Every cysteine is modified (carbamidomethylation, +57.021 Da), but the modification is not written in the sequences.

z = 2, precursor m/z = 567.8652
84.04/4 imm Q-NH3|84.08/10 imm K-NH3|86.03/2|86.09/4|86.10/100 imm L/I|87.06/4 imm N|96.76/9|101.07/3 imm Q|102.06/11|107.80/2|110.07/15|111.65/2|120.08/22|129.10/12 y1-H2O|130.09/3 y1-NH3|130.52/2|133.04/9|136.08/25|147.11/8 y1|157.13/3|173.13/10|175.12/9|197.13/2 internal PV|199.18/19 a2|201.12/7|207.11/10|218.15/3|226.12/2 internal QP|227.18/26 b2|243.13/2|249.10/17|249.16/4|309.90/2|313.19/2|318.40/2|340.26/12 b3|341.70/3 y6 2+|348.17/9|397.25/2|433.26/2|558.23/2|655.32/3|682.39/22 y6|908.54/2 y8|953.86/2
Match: LLLLPVNQPK
ID confidence: high, 90%
Next best: nothing close
Elemental formula: C54H95N13O13
Theoretical neutral mass: 1133.7172 Da
Precursor error: -1.2 ppm
Explained intensity: 54%
Cleavages seen: 4 of 9
Measured neutral mass: 1133.716 Da
Order taken from the database: P5-P9

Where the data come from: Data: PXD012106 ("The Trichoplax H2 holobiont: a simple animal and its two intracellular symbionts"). The analysed material came from Trichoplax sp. H2. Conditions of this sample: material: whole animals. Proteolytic enzyme: trypsin. Setup: Q Exactive, HCD.